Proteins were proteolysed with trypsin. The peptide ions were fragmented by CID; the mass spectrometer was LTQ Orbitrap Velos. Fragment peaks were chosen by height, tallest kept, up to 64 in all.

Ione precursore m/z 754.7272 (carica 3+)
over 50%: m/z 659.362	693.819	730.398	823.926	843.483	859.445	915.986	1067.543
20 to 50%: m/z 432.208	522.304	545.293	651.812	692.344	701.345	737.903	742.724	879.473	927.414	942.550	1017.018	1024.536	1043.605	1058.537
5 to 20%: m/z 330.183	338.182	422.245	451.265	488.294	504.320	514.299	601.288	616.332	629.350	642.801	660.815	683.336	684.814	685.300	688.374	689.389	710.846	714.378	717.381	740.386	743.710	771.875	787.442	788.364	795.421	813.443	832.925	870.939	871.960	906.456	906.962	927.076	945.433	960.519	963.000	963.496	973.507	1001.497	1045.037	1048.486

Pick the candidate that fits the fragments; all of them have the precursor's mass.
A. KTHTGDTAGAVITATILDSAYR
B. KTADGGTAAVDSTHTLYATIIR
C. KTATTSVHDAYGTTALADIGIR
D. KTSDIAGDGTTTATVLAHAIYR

Answer: D
Matched b and y ions per candidate: 4 for A, 2 for B, 3 for C and 25 for D.

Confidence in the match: 99%
Fragment annotation:
  338.182 y2
  451.265 y3
  522.304 y4
  659.362 y5
  330.183 y5(2+)
  730.398 y6
  843.483 y7
  422.245 y7(2+)
  942.550 y8
  1043.605 y9
  737.903 y14(2+)
  795.421 y15(2+)
  823.926 y16(2+)
  859.445 y17(2+)
  915.986 y18(2+)
  973.507 y19(2+)
  1017.018 y20(2+)
  1067.543 y21(2+)
  432.208 b4
  545.293 b5
  616.332 b6
  660.815 b14(2+)
  870.939 b18(2+)
  906.456 b19(2+)
  963.000 b20(2+)
  1058.537 y21-H2O(2+)
  601.288 b13-H2O(2+)
  651.812 b14-H2O(2+)
  701.345 b15-H2O(2+)
  906.962 b19(2+) 13C
  963.496 b20(2+) 13C